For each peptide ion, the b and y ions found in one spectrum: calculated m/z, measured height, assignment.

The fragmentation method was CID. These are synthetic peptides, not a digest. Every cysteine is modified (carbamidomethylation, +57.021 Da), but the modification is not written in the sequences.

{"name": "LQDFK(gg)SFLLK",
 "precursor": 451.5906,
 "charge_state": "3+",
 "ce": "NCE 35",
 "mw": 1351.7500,
 "ms2": [
  {"productMz": 1093.568, "relInt": 2, "ann": "b8"},
  {"productMz": 980.484, "relInt": 1, "ann": "b7"},
  {"productMz": 849.519, "relInt": 3, "ann": "y6"},
  {"productMz": 833.415, "relInt": 2, "ann": "b6"},
  {"productMz": 746.383, "relInt": 6, "ann": "b5"},
  {"productMz": 620.340, "relInt": 89, "ann": "y9(2+)"},
  {"productMz": 607.381, "relInt": 97, "ann": "y5"},
  {"productMz": 603.830, "relInt": 11, "ann": "b9(2+)"},
  {"productMz": 556.311, "relInt": 100, "ann": "y8(2+)"},
  {"productMz": 547.287, "relInt": 28, "ann": "b8(2+)"},
  {"productMz": 520.349, "relInt": 28, "ann": "y4"},
  {"productMz": 504.245, "relInt": 25, "ann": "b4"},
  {"productMz": 498.797, "relInt": 59, "ann": "y7(2+)"},
  {"productMz": 490.745, "relInt": 5, "ann": "b7(2+)"},
  {"productMz": 425.263, "relInt": 42, "ann": "y6(2+)"},
  {"productMz": 417.211, "relInt": 7, "ann": "b6(2+)"},
  {"productMz": 373.281, "relInt": 55, "ann": "y3"},
  {"productMz": 357.177, "relInt": 28, "ann": "b3"},
  {"productMz": 304.194, "relInt": 4, "ann": "y5(2+)"},
  {"productMz": 260.678, "relInt": 5, "ann": "y4(2+)"},
  {"productMz": 260.197, "relInt": 19, "ann": "y2"},
  {"productMz": 242.150, "relInt": 30, "ann": "b2"},
  {"productMz": 147.113, "relInt": 10, "ann": "y1"},
  {"productMz": 130.602, "relInt": 1, "ann": "y2(2+)"}
]}

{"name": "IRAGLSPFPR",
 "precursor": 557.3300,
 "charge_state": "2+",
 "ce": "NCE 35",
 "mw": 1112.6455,
 "ms2": [
  {"productMz": 939.541, "relInt": 14, "ann": "b9"},
  {"productMz": 844.468, "relInt": 100, "ann": "y8"},
  {"productMz": 842.488, "relInt": 71, "ann": "b8"},
  {"productMz": 773.430, "relInt": 26, "ann": "y7"},
  {"productMz": 716.409, "relInt": 7, "ann": "y6"},
  {"productMz": 695.420, "relInt": 2, "ann": "b7"},
  {"productMz": 603.325, "relInt": 24, "ann": "y5"},
  {"productMz": 598.367, "relInt": 14, "ann": "b6"},
  {"productMz": 516.293, "relInt": 22, "ann": "y4"},
  {"productMz": 511.335, "relInt": 9, "ann": "b5"},
  {"productMz": 500.788, "relInt": 20, "ann": "y9(2+)"},
  {"productMz": 470.274, "relInt": 3, "ann": "b9(2+)"},
  {"productMz": 421.748, "relInt": 3, "ann": "b8(2+)"},
  {"productMz": 419.240, "relInt": 2, "ann": "y3"},
  {"productMz": 398.251, "relInt": 3, "ann": "b4"},
  {"productMz": 348.214, "relInt": 3, "ann": "b7(2+)"},
  {"productMz": 341.230, "relInt": 3, "ann": "b3"},
  {"productMz": 299.687, "relInt": 2, "ann": "b6(2+)"},
  {"productMz": 272.172, "relInt": 8, "ann": "y2"},
  {"productMz": 270.192, "relInt": 17, "ann": "b2"},
  {"productMz": 256.171, "relInt": 4, "ann": "b5(2+)"},
  {"productMz": 175.119, "relInt": 5, "ann": "y1"}
]}

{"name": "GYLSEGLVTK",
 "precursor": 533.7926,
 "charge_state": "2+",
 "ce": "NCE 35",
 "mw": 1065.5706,
 "ms2": [
  {"productMz": 920.472, "relInt": 6, "ann": "b9"},
  {"productMz": 846.493, "relInt": 55, "ann": "y8"},
  {"productMz": 819.425, "relInt": 14, "ann": "b8"},
  {"productMz": 733.409, "relInt": 100, "ann": "y7"},
  {"productMz": 720.356, "relInt": 8, "ann": "b7"},
  {"productMz": 646.377, "relInt": 23, "ann": "y6"},
  {"productMz": 607.272, "relInt": 3, "ann": "b6"},
  {"productMz": 550.251, "relInt": 8, "ann": "b5"},
  {"productMz": 517.334, "relInt": 31, "ann": "y5"},
  {"productMz": 505.282, "relInt": 2, "ann": "y9(2+)"},
  {"productMz": 460.313, "relInt": 5, "ann": "y4"},
  {"productMz": 423.750, "relInt": 23, "ann": "y8(2+)"},
  {"productMz": 421.208, "relInt": 11, "ann": "b4"},
  {"productMz": 347.229, "relInt": 11, "ann": "y3"},
  {"productMz": 334.176, "relInt": 28, "ann": "b3"},
  {"productMz": 248.160, "relInt": 10, "ann": "y2"},
  {"productMz": 221.092, "relInt": 30, "ann": "b2"}
]}

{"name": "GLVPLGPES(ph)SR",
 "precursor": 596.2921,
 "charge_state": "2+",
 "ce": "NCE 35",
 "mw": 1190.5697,
 "ms2": [
  {"productMz": 922.403, "relInt": 29, "ann": "y8"},
  {"productMz": 712.266, "relInt": 6, "ann": "y6"},
  {"productMz": 655.245, "relInt": 2, "ann": "y5"},
  {"productMz": 567.781, "relInt": 9, "ann": "y10(2+)"},
  {"productMz": 537.340, "relInt": 3, "ann": "b6"},
  {"productMz": 511.239, "relInt": 8, "ann": "y9(2+)"},
  {"productMz": 480.318, "relInt": 4, "ann": "b5"},
  {"productMz": 461.705, "relInt": 100, "ann": "y8(2+)"},
  {"productMz": 413.179, "relInt": 10, "ann": "y7(2+)"},
  {"productMz": 270.181, "relInt": 6, "ann": "b3"}
]}

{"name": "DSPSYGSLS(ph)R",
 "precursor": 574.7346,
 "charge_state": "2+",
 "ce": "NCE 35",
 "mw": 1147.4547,
 "ms2": [
  {"productMz": 974.350, "relInt": 2, "ann": "b9"},
  {"productMz": 946.403, "relInt": 4, "ann": "y8"},
  {"productMz": 849.350, "relInt": 2, "ann": "y7"},
  {"productMz": 762.318, "relInt": 6, "ann": "y6"},
  {"productMz": 694.268, "relInt": 1, "ann": "b7"},
  {"productMz": 607.236, "relInt": 2, "ann": "b6"},
  {"productMz": 599.255, "relInt": 19, "ann": "y5"},
  {"productMz": 550.214, "relInt": 6, "ann": "b5"},
  {"productMz": 542.233, "relInt": 11, "ann": "y4"},
  {"productMz": 517.221, "relInt": 26, "ann": "y9(2+)"},
  {"productMz": 473.705, "relInt": 100, "ann": "y8(2+)"},
  {"productMz": 455.201, "relInt": 1, "ann": "y3"},
  {"productMz": 425.179, "relInt": 38, "ann": "y7(2+)"},
  {"productMz": 387.151, "relInt": 4, "ann": "b4"},
  {"productMz": 342.117, "relInt": 2, "ann": "y2"},
  {"productMz": 203.066, "relInt": 1, "ann": "b2"},
  {"productMz": 175.119, "relInt": 3, "ann": "y1"}
]}

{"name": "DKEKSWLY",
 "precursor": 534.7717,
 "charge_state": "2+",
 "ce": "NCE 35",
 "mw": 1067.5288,
 "ms2": [
  {"productMz": 887.462, "relInt": 63, "ann": "b7"},
  {"productMz": 825.414, "relInt": 46, "ann": "y6"},
  {"productMz": 774.378, "relInt": 13, "ann": "b6"},
  {"productMz": 696.372, "relInt": 33, "ann": "y5"},
  {"productMz": 588.299, "relInt": 4, "ann": "b5"},
  {"productMz": 568.277, "relInt": 2, "ann": "y4"},
  {"productMz": 501.267, "relInt": 15, "ann": "b4"},
  {"productMz": 481.245, "relInt": 3, "ann": "y3"},
  {"productMz": 477.258, "relInt": 62, "ann": "y7(2+)"},
  {"productMz": 444.235, "relInt": 100, "ann": "b7(2+)"},
  {"productMz": 413.211, "relInt": 4, "ann": "y6(2+)"},
  {"productMz": 387.693, "relInt": 3, "ann": "b6(2+)"},
  {"productMz": 373.172, "relInt": 17, "ann": "b3"},
  {"productMz": 295.165, "relInt": 20, "ann": "y2"},
  {"productMz": 244.129, "relInt": 11, "ann": "b2"},
  {"productMz": 182.081, "relInt": 59, "ann": "y1"}
]}

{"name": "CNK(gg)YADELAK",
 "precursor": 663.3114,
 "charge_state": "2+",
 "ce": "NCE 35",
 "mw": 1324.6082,
 "ms2": [
  {"productMz": 1179.510, "relInt": 10, "ann": "b9"},
  {"productMz": 1108.473, "relInt": 7, "ann": "b8"},
  {"productMz": 1051.542, "relInt": 17, "ann": "y8"},
  {"productMz": 995.389, "relInt": 4, "ann": "b7"},
  {"productMz": 866.346, "relInt": 14, "ann": "b6"},
  {"productMz": 809.404, "relInt": 73, "ann": "y7"},
  {"productMz": 751.319, "relInt": 5, "ann": "b5"},
  {"productMz": 680.282, "relInt": 8, "ann": "b4"},
  {"productMz": 646.341, "relInt": 100, "ann": "y6"},
  {"productMz": 590.259, "relInt": 2, "ann": "b9(2+)"},
  {"productMz": 583.296, "relInt": 6, "ann": "y9(2+)"},
  {"productMz": 575.304, "relInt": 24, "ann": "y5"},
  {"productMz": 554.740, "relInt": 3, "ann": "b8(2+)"},
  {"productMz": 526.275, "relInt": 15, "ann": "y8(2+)"},
  {"productMz": 517.219, "relInt": 24, "ann": "b3"},
  {"productMz": 460.277, "relInt": 30, "ann": "y4"},
  {"productMz": 331.234, "relInt": 8, "ann": "y3"},
  {"productMz": 275.081, "relInt": 4, "ann": "b2"},
  {"productMz": 218.150, "relInt": 6, "ann": "y2"}
]}

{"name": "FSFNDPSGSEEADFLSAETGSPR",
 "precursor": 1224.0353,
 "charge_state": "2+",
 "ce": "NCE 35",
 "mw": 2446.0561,
 "ms2": [
  {"productMz": 1951.852, "relInt": 10, "ann": "y19"},
  {"productMz": 1930.798, "relInt": 11, "ann": "b18"},
  {"productMz": 1836.825, "relInt": 100, "ann": "y18"},
  {"productMz": 1801.755, "relInt": 7, "ann": "b17"},
  {"productMz": 1739.772, "relInt": 6, "ann": "y17"},
  {"productMz": 1730.718, "relInt": 6, "ann": "b16"},
  {"productMz": 1652.740, "relInt": 27, "ann": "y16"},
  {"productMz": 1643.686, "relInt": 31, "ann": "b15"},
  {"productMz": 1595.718, "relInt": 15, "ann": "y15"},
  {"productMz": 1530.602, "relInt": 14, "ann": "b14"},
  {"productMz": 1508.686, "relInt": 21, "ann": "y14"},
  {"productMz": 1383.534, "relInt": 19, "ann": "b13"},
  {"productMz": 1379.644, "relInt": 26, "ann": "y13"},
  {"productMz": 1268.507, "relInt": 10, "ann": "b12"},
  {"productMz": 1250.601, "relInt": 33, "ann": "y12"},
  {"productMz": 1197.469, "relInt": 14, "ann": "b11"},
  {"productMz": 1179.564, "relInt": 45, "ann": "y11"},
  {"productMz": 1150.501, "relInt": 6, "ann": "y22(2+)"},
  {"productMz": 1106.985, "relInt": 14, "ann": "y21(2+)"},
  {"productMz": 1068.427, "relInt": 10, "ann": "b10"},
  {"productMz": 1064.537, "relInt": 43, "ann": "y10"},
  {"productMz": 1033.451, "relInt": 12, "ann": "y20(2+)"},
  {"productMz": 976.429, "relInt": 3, "ann": "y19(2+)"},
  {"productMz": 939.384, "relInt": 8, "ann": "b9"},
  {"productMz": 918.916, "relInt": 58, "ann": "y18(2+)"},
  {"productMz": 917.469, "relInt": 40, "ann": "y9"},
  {"productMz": 870.390, "relInt": 2, "ann": "y17(2+)"},
  {"productMz": 852.352, "relInt": 6, "ann": "b8"},
  {"productMz": 826.874, "relInt": 1, "ann": "y16(2+)"},
  {"productMz": 804.385, "relInt": 81, "ann": "y8"},
  {"productMz": 795.331, "relInt": 5, "ann": "b7"},
  {"productMz": 754.847, "relInt": 1, "ann": "y14(2+)"},
  {"productMz": 717.353, "relInt": 26, "ann": "y7"},
  {"productMz": 646.315, "relInt": 22, "ann": "y6"},
  {"productMz": 611.246, "relInt": 24, "ann": "b5"},
  {"productMz": 517.273, "relInt": 25, "ann": "y5"},
  {"productMz": 496.219, "relInt": 3, "ann": "b4"},
  {"productMz": 416.225, "relInt": 7, "ann": "y4"},
  {"productMz": 359.204, "relInt": 3, "ann": "y3"}
]}

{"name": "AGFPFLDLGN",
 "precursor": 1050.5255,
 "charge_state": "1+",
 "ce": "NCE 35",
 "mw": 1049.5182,
 "ms2": [
  {"productMz": 922.467, "relInt": 20, "ann": "y8"},
  {"productMz": 918.472, "relInt": 70, "ann": "b9"},
  {"productMz": 861.451, "relInt": 95, "ann": "b8"},
  {"productMz": 775.398, "relInt": 100, "ann": "y7"},
  {"productMz": 748.366, "relInt": 37, "ann": "b7"},
  {"productMz": 633.340, "relInt": 29, "ann": "b6"},
  {"productMz": 531.277, "relInt": 8, "ann": "y5"},
  {"productMz": 520.255, "relInt": 5, "ann": "b5"}
]}

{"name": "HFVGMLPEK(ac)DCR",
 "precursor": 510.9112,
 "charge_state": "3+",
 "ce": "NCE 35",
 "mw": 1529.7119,
 "ms2": [
  {"productMz": 846.377, "relInt": 17, "ann": "y6"},
  {"productMz": 749.325, "relInt": 2, "ann": "y5"},
  {"productMz": 685.349, "relInt": 46, "ann": "b6"},
  {"productMz": 678.807, "relInt": 2, "ann": "b11(2+)"},
  {"productMz": 623.800, "relInt": 2, "ann": "y10(2+)"},
  {"productMz": 620.282, "relInt": 4, "ann": "y4"},
  {"productMz": 574.265, "relInt": 1, "ann": "y9(2+)"},
  {"productMz": 572.265, "relInt": 18, "ann": "b5"},
  {"productMz": 545.755, "relInt": 2, "ann": "y8(2+)"},
  {"productMz": 541.279, "relInt": 6, "ann": "b9(2+)"},
  {"productMz": 480.234, "relInt": 4, "ann": "y7(2+)"},
  {"productMz": 456.226, "relInt": 2, "ann": "b8(2+)"},
  {"productMz": 450.177, "relInt": 5, "ann": "y3"},
  {"productMz": 423.692, "relInt": 100, "ann": "y6(2+)"},
  {"productMz": 391.705, "relInt": 3, "ann": "b7(2+)"},
  {"productMz": 343.178, "relInt": 6, "ann": "b6(2+)"},
  {"productMz": 335.150, "relInt": 2, "ann": "y2"},
  {"productMz": 310.645, "relInt": 2, "ann": "y4(2+)"},
  {"productMz": 285.135, "relInt": 1, "ann": "b2"},
  {"productMz": 175.119, "relInt": 1, "ann": "y1"}
]}

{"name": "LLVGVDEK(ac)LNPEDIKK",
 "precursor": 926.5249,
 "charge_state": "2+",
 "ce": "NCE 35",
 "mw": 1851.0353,
 "ms2": [
  {"productMz": 1705.937, "relInt": 10, "ann": "b15"},
  {"productMz": 1625.875, "relInt": 8, "ann": "y14"},
  {"productMz": 1577.842, "relInt": 16, "ann": "b14"},
  {"productMz": 1526.806, "relInt": 22, "ann": "y13"},
  {"productMz": 1469.785, "relInt": 7, "ann": "y12"},
  {"productMz": 1464.758, "relInt": 25, "ann": "b13"},
  {"productMz": 1370.716, "relInt": 64, "ann": "y11"},
  {"productMz": 1349.731, "relInt": 10, "ann": "b12"},
  {"productMz": 1255.689, "relInt": 44, "ann": "y10"},
  {"productMz": 1220.688, "relInt": 2, "ann": "b11"},
  {"productMz": 1126.647, "relInt": 30, "ann": "y9"},
  {"productMz": 1123.636, "relInt": 45, "ann": "b10"},
  {"productMz": 1009.593, "relInt": 21, "ann": "b9"},
  {"productMz": 956.541, "relInt": 41, "ann": "y8"},
  {"productMz": 896.509, "relInt": 19, "ann": "b8"},
  {"productMz": 869.983, "relInt": 10, "ann": "y15(2+)"},
  {"productMz": 853.472, "relInt": 6, "ann": "b15(2+)"},
  {"productMz": 843.457, "relInt": 68, "ann": "y7"},
  {"productMz": 813.441, "relInt": 84, "ann": "y14(2+)"},
  {"productMz": 763.907, "relInt": 32, "ann": "y13(2+)"},
  {"productMz": 735.396, "relInt": 8, "ann": "y12(2+)"},
  {"productMz": 732.883, "relInt": 2, "ann": "b13(2+)"},
  {"productMz": 729.414, "relInt": 100, "ann": "y6"},
  {"productMz": 726.403, "relInt": 6, "ann": "b7"},
  {"productMz": 685.862, "relInt": 7, "ann": "y11(2+)"},
  {"productMz": 632.361, "relInt": 2, "ann": "y5"},
  {"productMz": 628.348, "relInt": 6, "ann": "y10(2+)"},
  {"productMz": 597.361, "relInt": 9, "ann": "b6"},
  {"productMz": 505.300, "relInt": 1, "ann": "b9(2+)"},
  {"productMz": 503.319, "relInt": 14, "ann": "y4"},
  {"productMz": 482.334, "relInt": 7, "ann": "b5"},
  {"productMz": 388.292, "relInt": 18, "ann": "y3"},
  {"productMz": 383.265, "relInt": 8, "ann": "b4"},
  {"productMz": 326.244, "relInt": 2, "ann": "b3"},
  {"productMz": 275.208, "relInt": 2, "ann": "y2"}
]}

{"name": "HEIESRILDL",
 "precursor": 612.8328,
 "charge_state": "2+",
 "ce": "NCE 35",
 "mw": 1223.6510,
 "ms2": [
  {"productMz": 1093.564, "relInt": 1, "ann": "b9"},
  {"productMz": 1087.599, "relInt": 32, "ann": "y9"},
  {"productMz": 978.537, "relInt": 4, "ann": "b8"},
  {"productMz": 958.557, "relInt": 93, "ann": "y8"},
  {"productMz": 865.453, "relInt": 5, "ann": "b7"},
  {"productMz": 845.473, "relInt": 35, "ann": "y7"},
  {"productMz": 752.369, "relInt": 6, "ann": "b6"},
  {"productMz": 716.430, "relInt": 30, "ann": "y6"},
  {"productMz": 629.398, "relInt": 3, "ann": "y5"},
  {"productMz": 596.267, "relInt": 3, "ann": "b5"},
  {"productMz": 547.285, "relInt": 100, "ann": "b9(2+)"},
  {"productMz": 544.303, "relInt": 2, "ann": "y9(2+)"},
  {"productMz": 509.235, "relInt": 17, "ann": "b4"},
  {"productMz": 489.772, "relInt": 47, "ann": "b8(2+)"},
  {"productMz": 479.782, "relInt": 4, "ann": "y8(2+)"},
  {"productMz": 473.297, "relInt": 2, "ann": "y4"},
  {"productMz": 433.230, "relInt": 12, "ann": "b7(2+)"},
  {"productMz": 423.240, "relInt": 1, "ann": "y7(2+)"},
  {"productMz": 380.193, "relInt": 10, "ann": "b3"},
  {"productMz": 376.688, "relInt": 7, "ann": "b6(2+)"},
  {"productMz": 360.213, "relInt": 1, "ann": "y3"},
  {"productMz": 267.109, "relInt": 48, "ann": "b2"},
  {"productMz": 247.129, "relInt": 3, "ann": "y2"}
]}